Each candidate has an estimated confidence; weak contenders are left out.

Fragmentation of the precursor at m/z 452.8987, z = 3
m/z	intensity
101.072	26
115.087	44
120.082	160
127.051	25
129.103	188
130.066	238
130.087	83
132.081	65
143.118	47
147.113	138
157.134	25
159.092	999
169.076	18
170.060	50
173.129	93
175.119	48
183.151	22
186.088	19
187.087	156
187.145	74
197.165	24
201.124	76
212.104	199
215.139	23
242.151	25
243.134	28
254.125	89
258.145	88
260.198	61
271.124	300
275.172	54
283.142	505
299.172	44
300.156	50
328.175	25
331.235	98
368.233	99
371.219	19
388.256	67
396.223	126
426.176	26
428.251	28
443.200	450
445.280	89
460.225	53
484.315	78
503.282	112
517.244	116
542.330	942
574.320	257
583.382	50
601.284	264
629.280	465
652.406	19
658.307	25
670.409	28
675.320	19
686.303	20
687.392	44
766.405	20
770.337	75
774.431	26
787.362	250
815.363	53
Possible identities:
- (cam)-NRDWWPNALK - 65%
- NRD(cam)WWPNALK - 5%
The site of the modification is ambiguous.
Annotation, assuming the first:
129.103	y1-18
130.087	y1-17
147.113	y1
159.092	immonium W
186.088	internal NA
212.104	internal PN
260.198	y2
283.142	internal PNA
299.172	internal NAL
328.175	b2
331.235	y3
396.223	internal PNAL
426.176	b3-17
428.251	y4-17
443.200	b3
445.280	y4
542.330	y5
601.284	a4
629.280	b4
787.362	a5
815.363	b5

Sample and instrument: organism=Verticillium dahliae JR2. Conditions of this sample: strain: JR2; material: mycelium; medium: simulated xylem medium; time: 2 days; extract: GFP pull-down eluate. For digestion, trypsin was used. Measured on Q Exactive HF. Fragment peaks have been charge-reduced to 1+ wherever their charge could be determined.